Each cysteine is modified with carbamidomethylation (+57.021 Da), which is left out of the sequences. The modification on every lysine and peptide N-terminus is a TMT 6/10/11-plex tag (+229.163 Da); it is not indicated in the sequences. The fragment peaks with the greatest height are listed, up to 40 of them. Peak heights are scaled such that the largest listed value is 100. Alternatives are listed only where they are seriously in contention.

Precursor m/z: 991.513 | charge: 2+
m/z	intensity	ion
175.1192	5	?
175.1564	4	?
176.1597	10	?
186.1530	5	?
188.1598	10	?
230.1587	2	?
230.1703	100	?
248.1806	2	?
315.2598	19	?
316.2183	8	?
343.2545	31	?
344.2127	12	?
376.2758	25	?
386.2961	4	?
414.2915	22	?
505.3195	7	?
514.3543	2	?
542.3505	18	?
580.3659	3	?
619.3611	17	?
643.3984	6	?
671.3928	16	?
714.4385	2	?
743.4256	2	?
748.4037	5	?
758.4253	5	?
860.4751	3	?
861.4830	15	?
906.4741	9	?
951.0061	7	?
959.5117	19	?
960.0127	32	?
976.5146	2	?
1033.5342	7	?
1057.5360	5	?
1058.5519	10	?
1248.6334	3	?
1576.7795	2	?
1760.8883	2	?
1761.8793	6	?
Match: not identified
Precursor neutral mass: 1981.011 Da

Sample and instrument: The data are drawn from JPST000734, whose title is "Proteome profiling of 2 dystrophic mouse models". The sample comes from Mus musculus. Recorded for this sample: strain: C57BL/6 background; material: tibialis anterior muscle; health: mixed: healthy and Duchenne muscular dystrophy models; time: 16 weeks of age; multiplexed genotypes: wild type, mdx, mdx52 (3 mice each); fraction: IEF fraction 28. The peptides come from proteins digested with trypsin. The measurements used Q Exactive as the mass spectrometer and HCD for fragmentation.